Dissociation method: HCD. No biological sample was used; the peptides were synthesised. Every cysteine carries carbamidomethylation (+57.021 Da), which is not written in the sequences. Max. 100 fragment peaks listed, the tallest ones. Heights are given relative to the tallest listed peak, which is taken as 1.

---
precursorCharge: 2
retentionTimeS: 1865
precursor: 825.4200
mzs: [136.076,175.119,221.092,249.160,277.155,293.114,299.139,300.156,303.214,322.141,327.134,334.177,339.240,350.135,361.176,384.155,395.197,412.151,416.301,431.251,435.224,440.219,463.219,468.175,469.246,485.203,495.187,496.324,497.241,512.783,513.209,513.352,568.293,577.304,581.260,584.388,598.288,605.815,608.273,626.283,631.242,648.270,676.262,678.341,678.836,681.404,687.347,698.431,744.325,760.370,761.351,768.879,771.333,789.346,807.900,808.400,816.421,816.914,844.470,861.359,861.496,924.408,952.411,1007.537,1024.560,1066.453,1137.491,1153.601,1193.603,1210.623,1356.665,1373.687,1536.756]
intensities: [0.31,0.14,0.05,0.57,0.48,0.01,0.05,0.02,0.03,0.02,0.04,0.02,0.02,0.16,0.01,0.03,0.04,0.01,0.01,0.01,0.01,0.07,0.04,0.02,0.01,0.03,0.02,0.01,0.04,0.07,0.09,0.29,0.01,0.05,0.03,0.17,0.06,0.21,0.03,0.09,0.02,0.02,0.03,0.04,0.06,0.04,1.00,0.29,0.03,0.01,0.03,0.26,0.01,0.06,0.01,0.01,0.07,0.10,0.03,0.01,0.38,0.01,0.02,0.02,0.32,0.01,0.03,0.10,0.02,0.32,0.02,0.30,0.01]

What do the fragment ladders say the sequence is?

The neutral mass of the precursor (m/z 825.4200, 2+) is 1648.825 Da.

The y ions, taken from the C-terminus, build up from water plus a proton (19.018):
y1 175.119: +156.101 = R
y2 303.214: +128.095 = K
y3 416.301: +113.087 = L/I
y4 513.352: +97.051 = P
y5 584.388: +71.036 = A
y6 698.431: +114.043 = N
y7 861.496: +163.065 = Y
y8 1024.560: +163.064 = Y
y9 1153.601: +129.041 = E
y10 1210.623: +57.022 = G
y11 1373.687: +163.064 = Y
y12 1536.756: +163.069 = Y
MH+ exceeds the last y ion by 113.08, corresponding to L/I

The b-ion series, read from the N-terminus, with a start of 1.007 (one proton):
b2 277.155: +276.148 = possibly L/I + Y
b3 440.219: +163.064 = Y
b4 497.241: +57.022 = G
b5 626.283: +129.042 = E
b6 789.346: +163.063 = Y
b7 952.411: +163.065 = Y
b8 1066.453: +114.042 = N
b9 1137.491: +71.038 = A

Peptide: LYYGEYYNAPLKR | calculated mass: 1648.825 Da. Caveat: nothing in these steps tells L from I.

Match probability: 99%
Labelled peaks:
175.119: y1 +R
303.214: y2 +K
416.301: y3 +L
513.352: y4 +P
584.388: y5 +A
698.431: y6 +N
861.496: y7 +Y
431.251: y7 2+
1024.560: y8 +Y
512.783: y8 2+
1153.601: y9 +E
577.304: y9 2+
1210.623: y10 +G
605.815: y10 2+
1373.687: y11 +Y
687.347: y11 2+
1536.756: y12 +Y
768.879: y12 2+
277.155: b2 +LY
440.219: b3 +Y
497.241: b4 +G
626.283: b5 +E
789.346: b6 +Y
952.411: b7 +Y
1066.453: b8 +N
1137.491: b9 +A
496.324: y4-NH3
681.404: y6-NH3
844.470: y7-NH3
1007.537: y8-NH3
1193.603: y10-NH3
1356.665: y11-NH3
678.341: y11-H2O 2+
678.836: y11-NH3 2+
760.370: y12-NH3 2+
608.273: b5-H2O
771.333: b6-H2O
249.160: a2
469.246: a4
598.288: a5
761.351: a6
816.421: parent-H2O 2+
816.914: parent-NH3 2+
221.092: YG internal
293.114: EY internal
299.139: YY-CO internal
327.134: YY internal
339.240: PLK internal
350.135: YGE internal
384.155: YYG internal
136.076: Y immonium